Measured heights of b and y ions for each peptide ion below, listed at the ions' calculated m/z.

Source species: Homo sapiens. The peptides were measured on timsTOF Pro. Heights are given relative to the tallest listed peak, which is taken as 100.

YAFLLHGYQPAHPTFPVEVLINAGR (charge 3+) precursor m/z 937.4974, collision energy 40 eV
382.176 (int. 41) = b3
401.716 (int. 6) = b7²⁺
495.260 (int. 44) = b4
608.344 (int. 54) = b5
699.851 (int. 73) = b12²⁺
706.898 (int. 56) = y13²⁺
742.457 (int. 52) = y7
745.403 (int. 42) = b6
748.378 (int. 53) = b13²⁺
775.428 (int. 42) = y14²⁺
802.425 (int. 100) = b7
859.473 (int. 49) = y16²⁺
872.436 (int. 31) = b15²⁺
965.488 (int. 38) = b8
1033.545 (int. 20) = y19²⁺
1067.621 (int. 86) = y10
1093.547 (int. 31) = b9
1102.074 (int. 51) = y20²⁺
1141.094 (int. 56) = b20²⁺
1158.616 (int. 48) = y21²⁺
1214.689 (int. 21) = y11
1254.657 (int. 36) = b22²⁺
1261.636 (int. 36) = b11
1398.695 (int. 52) = b12
1412.790 (int. 39) = y13

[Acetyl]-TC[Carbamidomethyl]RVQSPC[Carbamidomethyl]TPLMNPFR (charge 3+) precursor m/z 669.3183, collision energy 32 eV
322.187 (int. 87) = y2
559.266 (int. 75) = b4
568.273 (int. 76) = y9²⁺
616.799 (int. 93) = y10²⁺
660.315 (int. 81) = y11²⁺
664.324 (int. 7) = y5
687.324 (int. 45) = b5
724.345 (int. 100) = y12²⁺
777.408 (int. 66) = y6
842.884 (int. 65) = b14²⁺
916.418 (int. 68) = b15²⁺

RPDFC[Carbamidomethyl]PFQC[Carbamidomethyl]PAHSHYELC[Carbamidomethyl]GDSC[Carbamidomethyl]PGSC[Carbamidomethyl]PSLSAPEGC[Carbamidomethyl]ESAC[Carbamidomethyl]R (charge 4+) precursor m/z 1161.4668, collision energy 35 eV
533.208 (int. 72) = y9²⁺
568.727 (int. 98) = y10²⁺
839.313 (int. 69) = y7
840.842 (int. 95) = y15²⁺
961.396 (int. 57) = y18²⁺
1065.409 (int. 48) = y9
1142.440 (int. 100) = y21²⁺
1223.478 (int. 36) = y11
1238.007 (int. 55) = b20²⁺
1281.523 (int. 58) = b21²⁺
1361.538 (int. 48) = b22²⁺

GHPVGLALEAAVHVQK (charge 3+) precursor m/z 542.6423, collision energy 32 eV
275.171 (int. 47) = y2
511.299 (int. 100) = y4
610.367 (int. 24) = y5
632.352 (int. 61) = b7
681.404 (int. 44) = y6
745.436 (int. 45) = b8
752.441 (int. 42) = y7
874.478 (int. 31) = b9
881.484 (int. 31) = y8
994.568 (int. 40) = y9

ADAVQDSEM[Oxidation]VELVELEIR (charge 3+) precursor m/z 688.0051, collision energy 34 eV
288.203 (int. 37) = y2
357.177 (int. 41) = b4
417.246 (int. 32) = y3
485.235 (int. 28) = b5
530.330 (int. 40) = y4
600.262 (int. 34) = b6
659.372 (int. 49) = y5
687.294 (int. 36) = b7
688.361 (int. 34) = y11²⁺
758.441 (int. 100) = y6
789.390 (int. 29) = y13²⁺
816.337 (int. 36) = b8
871.525 (int. 73) = y7
963.372 (int. 38) = b9
995.986 (int. 56) = y17²⁺
1000.567 (int. 52) = y8
1062.441 (int. 17) = b10
1099.636 (int. 33) = y9
1304.568 (int. 17) = b12
1403.636 (int. 25) = b13
1532.678 (int. 26) = b14

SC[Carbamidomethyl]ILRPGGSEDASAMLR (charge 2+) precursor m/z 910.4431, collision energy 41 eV
361.154 (int. 100) = b3
648.350 (int. 42) = y6
763.377 (int. 64) = y7
1093.494 (int. 50) = y11
1172.536 (int. 82) = b11

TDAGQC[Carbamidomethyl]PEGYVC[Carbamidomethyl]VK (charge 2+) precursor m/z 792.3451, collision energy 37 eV
345.140 (int. 52) = b4
406.212 (int. 100) = y3
633.230 (int. 40) = b6
668.344 (int. 50) = y5
854.408 (int. 54) = y7
916.346 (int. 55) = b9
951.460 (int. 39) = y8
1079.410 (int. 68) = b10
1111.491 (int. 25) = y9
1178.478 (int. 6) = b11
1338.509 (int. 39) = b12

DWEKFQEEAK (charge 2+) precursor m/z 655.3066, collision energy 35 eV
218.150 (int. 100) = y2
347.193 (int. 83) = y3
476.235 (int. 71) = y4
604.294 (int. 62) = y5
706.320 (int. 36) = b5
834.378 (int. 46) = b6
963.421 (int. 61) = b7
1163.500 (int. 42) = b9

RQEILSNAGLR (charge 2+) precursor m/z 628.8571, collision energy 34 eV
414.210 (int. 68) = b3
530.305 (int. 61) = y5
617.337 (int. 100) = y6
640.378 (int. 67) = b5
727.410 (int. 48) = b6
730.421 (int. 91) = y7
841.453 (int. 16) = b7
1082.595 (int. 61) = b10
1100.606 (int. 84) = y10

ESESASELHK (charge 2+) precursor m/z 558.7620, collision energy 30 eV
397.256 (int. 62) = y3
526.298 (int. 100) = y4
613.330 (int. 58) = y5
684.367 (int. 88) = y6
771.400 (int. 76) = y7
900.442 (int. 75) = y8

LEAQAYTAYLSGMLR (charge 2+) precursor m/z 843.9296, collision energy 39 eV
243.134 (int. 54) = b2
314.171 (int. 82) = b3
419.243 (int. 52) = y3
442.230 (int. 56) = b4
476.265 (int. 75) = y4
513.267 (int. 6) = b5
563.297 (int. 60) = y5
676.330 (int. 63) = b6
676.381 (int. 100) = y6
777.378 (int. 45) = b7
839.444 (int. 27) = y7
848.415 (int. 18) = b8
910.482 (int. 54) = y8
1011.478 (int. 12) = b9
1011.529 (int. 97) = y9
1174.593 (int. 33) = y10
1211.594 (int. 51) = b11
1245.630 (int. 40) = y11
1373.688 (int. 37) = y12
1444.725 (int. 27) = y13

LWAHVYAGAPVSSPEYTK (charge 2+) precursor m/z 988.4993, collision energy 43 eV
508.267 (int. 61) = b4
607.335 (int. 44) = b5
637.319 (int. 64) = y5
724.351 (int. 36) = y6
770.398 (int. 46) = b6
811.383 (int. 37) = y7
841.436 (int. 100) = b7
969.494 (int. 93) = b9
1007.504 (int. 22) = y9
1135.563 (int. 47) = y11
1165.615 (int. 34) = b11
1369.663 (int. 45) = y13
1468.732 (int. 36) = y14

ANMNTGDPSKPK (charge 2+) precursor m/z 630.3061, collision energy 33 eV
244.166 (int. 79) = y2
556.345 (int. 100) = y5
728.394 (int. 54) = y7
829.441 (int. 58) = y8
943.484 (int. 60) = y9
1016.447 (int. 53) = b10
1074.525 (int. 33) = y10